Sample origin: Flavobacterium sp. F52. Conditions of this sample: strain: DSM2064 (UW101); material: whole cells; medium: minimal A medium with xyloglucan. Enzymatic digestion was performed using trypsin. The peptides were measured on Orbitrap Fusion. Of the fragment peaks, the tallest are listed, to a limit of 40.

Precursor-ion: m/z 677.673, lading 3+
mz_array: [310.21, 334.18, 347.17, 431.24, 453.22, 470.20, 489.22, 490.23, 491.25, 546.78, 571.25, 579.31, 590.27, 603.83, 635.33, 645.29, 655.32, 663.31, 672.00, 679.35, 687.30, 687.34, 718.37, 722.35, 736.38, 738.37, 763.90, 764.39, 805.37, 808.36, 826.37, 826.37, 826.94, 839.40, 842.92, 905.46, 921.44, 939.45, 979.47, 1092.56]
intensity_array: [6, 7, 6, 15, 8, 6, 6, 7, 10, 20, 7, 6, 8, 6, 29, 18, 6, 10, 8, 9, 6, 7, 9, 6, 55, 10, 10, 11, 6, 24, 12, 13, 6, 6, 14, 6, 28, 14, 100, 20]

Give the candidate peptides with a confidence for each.
QAFGTTGYLLGWTGFFHK
P(correct): 0.99

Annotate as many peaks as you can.
979.47: y8
736.38: y6
635.33: y5
921.44: b9-H2O
808.36: b8-H2O
1092.56: y9
546.78: y9(2+)
645.29: b7-H2O
431.24: y3
842.92: y15(2+)
939.45: b9
826.37: b8
764.39: y13(2+) isotope
663.31: b7
763.90: y13(2+)
718.37: y6-H2O
672.00: precursor-NH3(3+)
453.22: y7-NH3(2+)
490.23: y8(2+)
334.18: internal GYL
347.17: b3
489.22: internal GFFH

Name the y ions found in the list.
y3, y5, y6, y8, y9, y13 and y15.

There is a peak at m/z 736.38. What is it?
The peak at m/z 736.38 is y6: the last 6 residues (TGFFHK), charge 1+.

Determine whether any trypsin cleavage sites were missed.
None present.

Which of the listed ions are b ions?
b3, b7, b8 and b9.